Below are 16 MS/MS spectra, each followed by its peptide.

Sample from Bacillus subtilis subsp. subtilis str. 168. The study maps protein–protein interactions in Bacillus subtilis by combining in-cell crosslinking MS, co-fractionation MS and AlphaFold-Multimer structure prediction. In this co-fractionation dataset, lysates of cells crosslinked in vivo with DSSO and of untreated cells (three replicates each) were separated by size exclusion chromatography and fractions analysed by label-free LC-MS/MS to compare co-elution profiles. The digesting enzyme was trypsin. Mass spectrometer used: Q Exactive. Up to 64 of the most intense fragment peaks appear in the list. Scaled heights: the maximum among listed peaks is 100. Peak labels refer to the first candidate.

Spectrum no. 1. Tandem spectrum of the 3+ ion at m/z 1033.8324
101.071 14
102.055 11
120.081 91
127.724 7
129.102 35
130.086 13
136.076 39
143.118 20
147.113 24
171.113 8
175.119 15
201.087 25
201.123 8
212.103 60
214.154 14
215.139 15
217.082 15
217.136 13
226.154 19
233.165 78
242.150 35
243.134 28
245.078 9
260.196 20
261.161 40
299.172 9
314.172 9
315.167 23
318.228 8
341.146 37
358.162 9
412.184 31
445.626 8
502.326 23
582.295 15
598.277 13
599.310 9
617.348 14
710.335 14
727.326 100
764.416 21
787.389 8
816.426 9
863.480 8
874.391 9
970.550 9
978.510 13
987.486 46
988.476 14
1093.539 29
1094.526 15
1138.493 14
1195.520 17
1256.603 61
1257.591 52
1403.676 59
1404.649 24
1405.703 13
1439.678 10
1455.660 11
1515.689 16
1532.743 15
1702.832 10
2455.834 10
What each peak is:
- 147.113: y1 +K
- 260.196: y2 +L
- 502.326: y4 +EL
- 617.348: y5 +D
- 764.416: y6 +F
- 863.480: y7 +V
- 978.510: y8 +D
- 1093.539: y9 +D
- 1256.603: y10 +Y
- 1403.676: y11 +F
- 261.161: b2 +IF
- 787.389: b7
- 987.486: b9 +AE
- 1455.660: b14
- 129.102: y1-H2O
- 130.086: y1-NH3
- 233.165: a2
- 143.118: internal GL-CO
- 171.113: internal GL
- 201.087: internal EA
- 212.103: internal PN
- 214.154: internal LQ-CO
- 215.139: internal EL-CO
- 217.082: internal DE-CO
- 226.154: internal PK
- 242.150: internal LQ
- 243.134: internal EL
- 245.078: internal DE
- 299.172: internal GLQ
- 341.146: internal EPN
- 358.162: internal DEL
- 412.184: internal AEPN
- 101.071: immonium Q
- 102.055: immonium E
- 120.081: immonium F
- 136.076: immonium Y
Possible peptides:
1) IFPKGDEAEPNEAGLQFYDDVFDELLK (almost certain, 99%)
Explained intensity: 68% | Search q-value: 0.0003 | From protein: Aryl-phospho-beta-D-glucosidase BglA (bglA, P42973) | Species: Bacillus subtilis | Observed mass: 3098.475 Da

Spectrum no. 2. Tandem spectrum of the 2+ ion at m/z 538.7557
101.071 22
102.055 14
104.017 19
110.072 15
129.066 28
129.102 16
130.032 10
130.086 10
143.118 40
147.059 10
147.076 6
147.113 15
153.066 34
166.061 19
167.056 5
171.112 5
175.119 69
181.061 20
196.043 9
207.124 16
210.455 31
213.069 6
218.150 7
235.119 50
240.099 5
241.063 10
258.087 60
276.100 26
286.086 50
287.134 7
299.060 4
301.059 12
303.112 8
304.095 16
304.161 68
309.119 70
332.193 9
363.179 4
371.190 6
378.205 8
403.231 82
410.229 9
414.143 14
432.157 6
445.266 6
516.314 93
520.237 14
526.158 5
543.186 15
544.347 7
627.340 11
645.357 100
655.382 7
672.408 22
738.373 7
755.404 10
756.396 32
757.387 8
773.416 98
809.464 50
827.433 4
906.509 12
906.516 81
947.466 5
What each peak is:
- 175.119: y1 +R
- 304.161: y2 +E
- 403.231: y3 +V
- 516.314: y4 +L
- 645.357: y5 +E
- 773.416: y6 +Q
- 947.466: y7 +C[+71.0371]
- 304.095: b2 +EC[+71.0371]
- 432.157: b3 +Q
- 287.134: y2-NH3
- 627.340: y5-H2O
- 755.404: y6-H2O
- 756.396: y6-NH3
- 378.205: y6-H2O 2+
- 286.086: b2-H2O
- 414.143: b3-H2O
- 543.186: b4-H2O
- 102.055: a1
- 276.100: a2
- 303.112: internal C[+71.0371]Q
- 371.190: internal QEL
- 101.071: immonium Q
Possible peptides:
1) EC[+71.0371]QELVER (highly likely, 90%)
From protein: Probable fructose-bisphosphate aldolase (fbaA, P13243) | Species: Bacillus subtilis | Observed mass: 1075.497 Da

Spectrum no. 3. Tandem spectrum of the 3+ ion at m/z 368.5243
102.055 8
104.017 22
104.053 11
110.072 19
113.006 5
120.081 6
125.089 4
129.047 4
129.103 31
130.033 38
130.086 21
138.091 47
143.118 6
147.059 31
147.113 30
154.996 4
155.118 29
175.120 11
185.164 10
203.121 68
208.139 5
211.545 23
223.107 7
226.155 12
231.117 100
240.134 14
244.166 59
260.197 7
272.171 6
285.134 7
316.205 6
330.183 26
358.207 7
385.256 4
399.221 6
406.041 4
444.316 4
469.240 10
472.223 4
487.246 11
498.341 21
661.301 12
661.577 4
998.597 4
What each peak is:
- 147.113: y1 +K
- 244.166: y2 +P
- 358.207: y3 +N
- 487.246: y4 +E
- 661.301: y5 +C[+71.0371]
- 231.117: b2 +VM
- 330.183: b3 +V
- 129.103: y1-H2O
- 130.086: y1-NH3
- 226.155: y2-H2O
- 469.240: y4-H2O
- 203.121: a2
- 102.055: immonium E
- 104.053: immonium M
Possible peptides:
1) VMVIC[+71.0371]ENPK (highly likely, 90%)
From protein: Large ribosomal subunit protein bL36 (rpmJ, P20278) | Species: Bacillus subtilis | Observed mass: 1102.551 Da

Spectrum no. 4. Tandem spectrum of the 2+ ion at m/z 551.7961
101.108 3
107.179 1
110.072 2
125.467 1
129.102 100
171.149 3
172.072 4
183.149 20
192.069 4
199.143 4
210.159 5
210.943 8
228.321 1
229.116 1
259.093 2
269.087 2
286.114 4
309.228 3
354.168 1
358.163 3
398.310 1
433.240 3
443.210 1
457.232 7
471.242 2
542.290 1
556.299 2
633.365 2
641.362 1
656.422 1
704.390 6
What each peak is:
- 433.240: y4
- 704.390: y7 +ASL
- 172.072: b2 +NG
- 286.114: b3 +N
- 129.102: y1-H2O
- 269.087: b3-NH3
- 101.108: immonium K
Possible peptides:
1) NGNIASLGTQK (highly likely, 90%)
Explained intensity: 61% | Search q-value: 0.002 | From protein: Gluconate permease (gntP, P12012) | Species: Bacillus subtilis | Observed mass: 1101.578 Da

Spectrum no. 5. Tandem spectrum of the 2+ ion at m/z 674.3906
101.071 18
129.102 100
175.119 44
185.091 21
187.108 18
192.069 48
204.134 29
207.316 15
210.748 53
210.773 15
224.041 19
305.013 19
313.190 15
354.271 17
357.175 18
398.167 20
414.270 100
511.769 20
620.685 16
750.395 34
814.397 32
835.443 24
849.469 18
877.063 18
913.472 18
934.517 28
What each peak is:
- 204.134: y2 +GK
- 414.270: y4 +PI
- 835.443: b8
- 934.517: b9 +V
- 129.102: y1-H2O
- 187.108: a2
Possible peptides:
1) VDKAGNIHVPIGK (highly likely, 90%)
Explained intensity: 39% | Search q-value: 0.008 | From protein: Large ribosomal subunit protein uL1 (rplA, Q06797) | Species: Bacillus subtilis | Observed mass: 1346.767 Da

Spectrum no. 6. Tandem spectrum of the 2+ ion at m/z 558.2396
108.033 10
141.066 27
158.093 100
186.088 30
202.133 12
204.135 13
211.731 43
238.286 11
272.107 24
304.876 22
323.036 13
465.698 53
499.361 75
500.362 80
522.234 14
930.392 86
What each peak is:
- 204.135: y2 +GK
- 522.234: y5 +C[+71.0371]GS
- 930.392: y8 +PC[+71.0371]H
- 465.698: y8 2+
- 186.088: b2 +NA
- 158.093: a2
- 272.107: internal PC[+71.0371]
Possible peptides:
1) NAPC[+71.0371]HC[+71.0371]GSGK (highly likely, 90%)
From protein: Protein translocase subunit SecA (secA, P28366) | Species: Bacillus subtilis | Observed mass: 1114.465 Da

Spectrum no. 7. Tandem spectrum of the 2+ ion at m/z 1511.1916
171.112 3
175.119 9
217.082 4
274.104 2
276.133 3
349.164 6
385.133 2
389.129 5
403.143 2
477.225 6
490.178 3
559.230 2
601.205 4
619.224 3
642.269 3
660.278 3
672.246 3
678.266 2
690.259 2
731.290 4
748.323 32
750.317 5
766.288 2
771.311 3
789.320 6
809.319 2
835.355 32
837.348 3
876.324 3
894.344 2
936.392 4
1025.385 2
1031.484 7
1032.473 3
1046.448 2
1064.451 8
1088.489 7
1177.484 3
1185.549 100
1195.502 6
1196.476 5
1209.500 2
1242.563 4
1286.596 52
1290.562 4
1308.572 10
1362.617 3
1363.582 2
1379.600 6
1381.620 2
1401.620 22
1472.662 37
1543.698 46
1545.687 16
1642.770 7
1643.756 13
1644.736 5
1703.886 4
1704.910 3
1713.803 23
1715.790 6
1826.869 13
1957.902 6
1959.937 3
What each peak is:
- 175.119: y1 +R
- 349.164: y2 +C[+71.0371]
- 477.225: y4 +GA
- 748.323: y6 +PC[+71.0371]
- 835.355: y7 +S
- 1031.484: y9 +PV
- 1088.489: y10 +G
- 1185.549: y11 +P
- 1286.596: y12 +T
- 1401.620: y13 +D
- 1472.662: y14 +A
- 1543.698: y15 +A
- 1642.770: y16 +V
- 1713.803: y17 +A
- 1826.869: y18 +L
- 1957.902: y19 +M
- 171.112: b2 +AV
- 559.230: b6
- 660.278: b7 +T
- 789.320: b8 +E
- 936.392: b9 +F
- 1064.451: b10 +Q
- 1195.502: b11 +M
- 1308.572: b12 +L
- 1379.600: b13 +A
- 731.290: y6-NH3
- 642.269: b7-H2O
- 771.311: b8-H2O
- 1046.448: b10-H2O
- 1177.484: b11-H2O
- 1290.562: b12-H2O
- 217.082: internal SE
- 274.104: internal SEG
- 276.133: internal FQ
- 389.129: internal SEGD
- 403.143: internal EGDT
Possible peptides:
1) AVSEGDTEFQMLAVAADTPGPVSPC[+71.0371]GAC[+71.0371]R (highly likely, 90%)
Observed mass: 3020.369 Da

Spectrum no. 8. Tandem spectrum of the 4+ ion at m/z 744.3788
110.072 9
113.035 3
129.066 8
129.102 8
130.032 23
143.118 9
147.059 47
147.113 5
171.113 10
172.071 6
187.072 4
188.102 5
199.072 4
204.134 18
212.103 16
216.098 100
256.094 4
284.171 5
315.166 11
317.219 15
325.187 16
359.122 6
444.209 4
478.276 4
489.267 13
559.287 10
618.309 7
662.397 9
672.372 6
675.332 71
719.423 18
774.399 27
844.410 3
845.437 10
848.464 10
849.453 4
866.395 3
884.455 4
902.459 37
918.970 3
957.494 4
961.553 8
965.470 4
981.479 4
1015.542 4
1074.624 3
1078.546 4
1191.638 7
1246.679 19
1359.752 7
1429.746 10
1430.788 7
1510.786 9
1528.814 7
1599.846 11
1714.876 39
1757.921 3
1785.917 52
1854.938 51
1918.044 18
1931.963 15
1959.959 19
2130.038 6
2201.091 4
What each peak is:
- 147.113: y1 +K
- 204.134: y2 +G
- 317.219: y3 +I
- 489.267: y5 +GD
- 618.309: y6 +E
- 675.332: y7 +G
- 774.399: y8 +V
- 845.437: y9 +A
- 902.459: y10 +G
- 1015.542: y11 +L
- 171.113: b2 +GL
- 478.276: b5 +LGH
- 866.395: b9
- 965.470: b10 +V
- 1078.546: b11 +L
- 1191.638: b12 +L
- 1429.746: b14 +HT
- 1528.814: b15 +V
- 1599.846: b16 +A
- 1714.876: b17 +D
- 1785.917: b18 +A
- 1959.959: b19 +C[+71.0371]
- 2201.091: b22 +LGA
- 129.102: y1-H2O
- 884.455: y10-H2O
- 143.118: a2
- 1757.921: a18
- 1931.963: a19
- 129.066: internal GA
- 187.072: internal DA
- 359.122: internal GEGD
- 110.072: immonium H
Possible peptides:
1) GLLGHSDADVLLHTVADAC[+71.0371]LGAVGEGDIGK (highly likely, 90%)
From protein: 2-C-methyl-D-erythritol 2,4-cyclodiphosphate synthase (ispF, Q06756) | Species: Bacillus subtilis | Observed mass: 2973.486 Da

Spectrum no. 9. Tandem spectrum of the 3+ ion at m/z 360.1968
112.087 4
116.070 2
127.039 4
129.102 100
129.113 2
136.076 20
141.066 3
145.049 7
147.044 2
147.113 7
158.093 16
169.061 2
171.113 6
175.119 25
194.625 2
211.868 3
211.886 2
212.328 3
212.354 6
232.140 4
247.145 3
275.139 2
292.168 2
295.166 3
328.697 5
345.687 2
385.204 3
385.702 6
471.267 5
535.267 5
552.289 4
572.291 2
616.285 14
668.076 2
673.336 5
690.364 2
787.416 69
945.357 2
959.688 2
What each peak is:
- 175.119: y1 +R
- 194.625: y3 2+ +GR
- 295.166: y5 2+ +SN
- 690.364: y6 +T
- 345.687: y6 2+
- 787.416: y7 +P
- 292.168: b2 +YK
- 158.093: y1-NH3
- 572.291: y5-NH3
- 385.204: y7-H2O 2+
- 385.702: y7-NH3 2+
- 275.139: b2-NH3
- 673.336: b6-H2O
- 112.087: immonium R-NH3
- 129.113: immonium R
- 136.076: immonium Y
Possible peptides:
1) YKPTSNGRR (almost certain, 99%)
Explained intensity: 46% | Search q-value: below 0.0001 | From protein: Large ribosomal subunit protein uL2 (rplB, P42919) | Species: Bacillus subtilis | Observed mass: 1077.569 Da

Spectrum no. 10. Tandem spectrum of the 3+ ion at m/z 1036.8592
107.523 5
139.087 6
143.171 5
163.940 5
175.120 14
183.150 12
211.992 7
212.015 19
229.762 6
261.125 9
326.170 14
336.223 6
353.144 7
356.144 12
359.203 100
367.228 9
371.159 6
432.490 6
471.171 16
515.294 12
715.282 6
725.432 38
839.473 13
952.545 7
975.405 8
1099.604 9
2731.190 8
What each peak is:
- 175.120: y1 +R
- 359.203: y3 +PS
- 515.294: y5 +GV
- 725.432: y7 +PL
- 839.473: y8 +N
- 952.545: y9 +L
- 1099.604: y10 +M[+15.9949]
- 261.125: internal PY
- 326.170: internal LPD
- 356.144: internal PEE
- 371.159: internal PDGT
- 471.171: internal PEED
Possible peptides:
1) ILPEEDMPYLPDGTPIDIM[+15.9949]LNPLGVPSR (highly likely, 85%)
Explained intensity: 68% | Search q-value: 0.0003 | From protein: DNA-directed RNA polymerase subunit beta (rpoB, P37870) | Species: Bacillus subtilis | Observed mass: 3107.556 Da

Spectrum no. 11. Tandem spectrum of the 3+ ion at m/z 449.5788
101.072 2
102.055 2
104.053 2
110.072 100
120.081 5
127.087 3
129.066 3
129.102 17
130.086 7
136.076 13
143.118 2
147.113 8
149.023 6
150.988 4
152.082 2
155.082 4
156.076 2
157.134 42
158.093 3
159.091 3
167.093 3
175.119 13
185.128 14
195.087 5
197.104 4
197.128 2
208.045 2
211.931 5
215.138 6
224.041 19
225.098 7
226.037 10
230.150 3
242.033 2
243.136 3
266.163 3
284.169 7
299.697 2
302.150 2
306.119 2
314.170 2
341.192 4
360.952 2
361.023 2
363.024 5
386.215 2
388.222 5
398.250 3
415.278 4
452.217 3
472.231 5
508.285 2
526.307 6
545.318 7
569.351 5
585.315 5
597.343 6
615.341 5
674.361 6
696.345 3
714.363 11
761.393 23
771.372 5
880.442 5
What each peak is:
- 147.113: y1 +K
- 452.217: y4 +SAM[+15.9949]
- 398.250: b3 +RQL
- 526.307: b4 +Q
- 597.343: b5 +A
- 129.102: y1-H2O
- 130.086: y1-NH3
- 230.150: y2-CH4SO
- 615.341: y7-CH4SO
- 569.351: a5
- 101.072: immonium Q
- 104.053: immonium M
Possible peptides:
1) RQLQAAGGISAM[+15.9949]K (highly likely, 90%)
Explained intensity: 14% | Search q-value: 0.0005 | From protein: Cell division protein FtsZ (ftsZ, P17865) | Species: Bacillus subtilis | Observed mass: 1345.715 Da

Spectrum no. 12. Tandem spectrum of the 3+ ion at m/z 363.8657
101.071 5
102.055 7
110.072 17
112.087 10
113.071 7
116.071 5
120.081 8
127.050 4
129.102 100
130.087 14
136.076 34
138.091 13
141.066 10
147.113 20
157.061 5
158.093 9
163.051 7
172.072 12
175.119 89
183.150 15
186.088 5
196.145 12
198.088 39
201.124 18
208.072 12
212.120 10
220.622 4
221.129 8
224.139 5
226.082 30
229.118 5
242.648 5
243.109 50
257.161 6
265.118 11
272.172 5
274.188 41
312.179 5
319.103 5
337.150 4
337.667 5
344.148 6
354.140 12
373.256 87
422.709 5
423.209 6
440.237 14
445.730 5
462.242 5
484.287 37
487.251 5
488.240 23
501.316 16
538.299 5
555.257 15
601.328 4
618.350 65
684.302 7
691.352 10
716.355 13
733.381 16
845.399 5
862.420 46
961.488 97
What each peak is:
- 175.119: y1 +R
- 618.350: y4 +IC[+71.0371]R
- 733.381: y5 +D
- 862.420: y6 +E
- 961.488: y7 +V
- 158.093: y1-NH3
- 488.240: y3-NH3
- 601.328: y4-NH3
- 716.355: y5-NH3
- 845.399: y6-NH3
- 422.709: y6-H2O 2+
- 344.148: internal VED
- 102.055: immonium E
- 112.087: immonium R-NH3
Possible peptides:
1) KVEDIC[+71.0371]RR (highly likely, 90%)
From protein: Uncharacterized aminotransferase YhxA (yhxA, P33189) | Species: Bacillus subtilis | Observed mass: 1088.575 Da

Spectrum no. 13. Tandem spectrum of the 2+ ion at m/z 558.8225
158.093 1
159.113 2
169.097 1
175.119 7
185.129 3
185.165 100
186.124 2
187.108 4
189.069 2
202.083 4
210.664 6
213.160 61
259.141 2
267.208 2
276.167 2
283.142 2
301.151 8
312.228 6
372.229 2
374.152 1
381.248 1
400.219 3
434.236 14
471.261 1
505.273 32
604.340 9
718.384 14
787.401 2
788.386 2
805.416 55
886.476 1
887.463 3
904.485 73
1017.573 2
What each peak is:
- 175.119: y1 +R
- 276.167: y2 +T
- 434.236: y4 +GT
- 505.273: y5 +A
- 604.340: y6 +V
- 718.384: y7 +N
- 805.416: y8 +S
- 904.485: y9 +V
- 1017.573: y10 +I
- 213.160: b2 +VI
- 312.228: b3 +V
- 158.093: y1-NH3
- 259.141: y2-NH3
- 787.401: y8-H2O
- 788.386: y8-NH3
- 886.476: y9-H2O
- 887.463: y9-NH3
- 381.248: b4-H2O
- 185.165: a2
- 159.113: internal VS-CO
- 169.097: internal VS-H2O
- 187.108: internal VS
- 202.083: internal SN
- 283.142: internal VSN-H2O
- 301.151: internal VSN
- 400.219: internal VSNV
Possible peptides:
1) VIVSNVAGTTR (almost certain, 99%)
Explained intensity: 96% | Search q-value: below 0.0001 | From protein: GTPase Der (der, P50743) | Species: Bacillus subtilis | Observed mass: 1115.630 Da

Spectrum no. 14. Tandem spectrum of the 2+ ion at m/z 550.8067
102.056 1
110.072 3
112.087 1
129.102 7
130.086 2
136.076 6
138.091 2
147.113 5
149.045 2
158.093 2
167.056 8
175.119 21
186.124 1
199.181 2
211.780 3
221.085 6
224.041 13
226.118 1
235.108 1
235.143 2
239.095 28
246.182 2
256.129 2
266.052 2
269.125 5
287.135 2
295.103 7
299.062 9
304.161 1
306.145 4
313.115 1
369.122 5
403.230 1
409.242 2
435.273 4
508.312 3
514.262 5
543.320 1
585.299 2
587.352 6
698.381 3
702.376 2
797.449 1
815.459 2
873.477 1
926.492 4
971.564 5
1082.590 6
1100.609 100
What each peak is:
- 175.119: y1 +R
- 304.161: y2 +E
- 403.230: y3 +V
- 587.352: y5 +AI
- 702.376: y6 +D
- 815.459: y7 +I
- 971.564: y8 +R
- 514.262: b4
- 585.299: b5 +A
- 698.381: b6 +I
- 797.449: b7 +V
- 926.492: b8 +E
- 158.093: y1-NH3
- 287.135: y2-NH3
- 269.125: b2-NH3
- 102.056: a1
- 1100.609: precursor
- 112.087: immonium R-NH3
Possible peptides:
1) ERIDAIVER (almost certain, 99%)
Explained intensity: 53% | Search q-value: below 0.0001 | From protein: Malate dehydrogenase (mdh, P49814) | Species: Bacillus subtilis | Observed mass: 1099.599 Da

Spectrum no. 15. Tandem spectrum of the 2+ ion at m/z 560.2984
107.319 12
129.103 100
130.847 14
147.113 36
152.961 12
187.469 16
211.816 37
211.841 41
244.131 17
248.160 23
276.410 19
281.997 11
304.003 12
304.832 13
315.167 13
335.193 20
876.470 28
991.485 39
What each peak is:
- 147.113: y1 +K
- 248.160: y2 +T
- 335.193: y3 +S
- 876.470: y8
- 244.131: b2 +KD
- 315.167: b3 +A
- 129.103: y1-H2O
Possible peptides:
1) KDAIEVESTK (almost certain, 99%)
Explained intensity: 51% | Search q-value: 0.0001 | From protein: Methionine-binding lipoprotein MetQ (metQ, O32167) | Species: Bacillus subtilis | Observed mass: 1118.582 Da

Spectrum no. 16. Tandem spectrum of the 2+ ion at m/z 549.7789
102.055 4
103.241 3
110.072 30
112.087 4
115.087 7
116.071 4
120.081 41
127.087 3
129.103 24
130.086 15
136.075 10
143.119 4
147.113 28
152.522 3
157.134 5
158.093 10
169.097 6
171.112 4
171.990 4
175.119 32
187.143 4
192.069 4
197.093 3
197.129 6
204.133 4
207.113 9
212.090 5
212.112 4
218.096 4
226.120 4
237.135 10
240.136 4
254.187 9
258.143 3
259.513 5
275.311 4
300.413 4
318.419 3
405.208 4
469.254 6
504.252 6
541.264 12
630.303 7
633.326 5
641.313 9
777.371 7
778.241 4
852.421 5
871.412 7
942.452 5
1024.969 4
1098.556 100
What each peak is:
- 175.119: y1 +R
- 469.254: y3 +FF
- 871.412: y6 +VC[+71.0371]E
- 942.452: y7 +A
- 630.303: b5
- 777.371: b6 +F
- 158.093: y1-NH3
- 541.264: precursor-NH3 2+
- 1098.556: precursor
- 102.055: immonium E
- 112.087: immonium R-NH3
- 120.081: immonium F
Possible peptides:
1) RAVC[+71.0371]EFFR (highly likely, 90%)
From protein: Uroporphyrinogen-III C-methyltransferase (nasF, P42437) | Species: Bacillus subtilis | Observed mass: 1097.543 Da